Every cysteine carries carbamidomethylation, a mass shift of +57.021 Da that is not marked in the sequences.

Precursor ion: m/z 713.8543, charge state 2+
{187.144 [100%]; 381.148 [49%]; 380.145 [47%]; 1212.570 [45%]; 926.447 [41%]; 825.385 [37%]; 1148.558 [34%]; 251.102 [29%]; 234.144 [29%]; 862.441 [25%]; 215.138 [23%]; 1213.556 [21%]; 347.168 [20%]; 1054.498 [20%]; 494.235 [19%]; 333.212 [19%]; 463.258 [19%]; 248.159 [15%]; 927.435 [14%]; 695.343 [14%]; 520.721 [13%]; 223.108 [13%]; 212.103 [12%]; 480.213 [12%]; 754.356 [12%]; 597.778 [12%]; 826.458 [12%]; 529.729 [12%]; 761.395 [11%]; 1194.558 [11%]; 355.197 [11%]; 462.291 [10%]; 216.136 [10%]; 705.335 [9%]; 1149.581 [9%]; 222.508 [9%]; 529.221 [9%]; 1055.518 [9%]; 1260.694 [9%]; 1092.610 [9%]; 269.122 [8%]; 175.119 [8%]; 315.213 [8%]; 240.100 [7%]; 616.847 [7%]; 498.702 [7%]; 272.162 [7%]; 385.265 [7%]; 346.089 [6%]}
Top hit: TLGTQTAM[Oxidation]IFGDR
Match probability: 99%
Elemental formula: C60H99N17O21S
Calculated monoisotopic mass: 1425.6922 Da
Error: +1.3 ppm
Explained intensity: 46%
Bonds covered: 9 of 12
Protein: Vitellogenin domain-containing protein (RvY_01091-1, A0A1D1UL60)
Residues: 2685-2697
Protein's organism: Ramazzottius varieornatus
Ion assignments: 175.12: y1 | 187.14: a2 | 215.14: b2 | 272.16: b3 | 347.17: y3 | 355.20: b4-H2O | 494.24: y4 | 597.78: y11-H2O++ | 705.34: precursor-NH3++ | 754.36: y6 | 761.40: y7-CH4SO | 825.39: y7 | 862.44: y8-CH4SO | 926.45: y8 | 1054.50: y9 | 1194.56: y11-H2O | 1212.57: y11

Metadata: Organisms in this study: Ramazzottius varieornatus and Hypsibius exemplaris. Experimental condition: material: storage cells; treatment: starved 48 h. Protease: trypsin. The peptide ions were fragmented by HCD; the mass spectrometer was Orbitrap Exploris 480.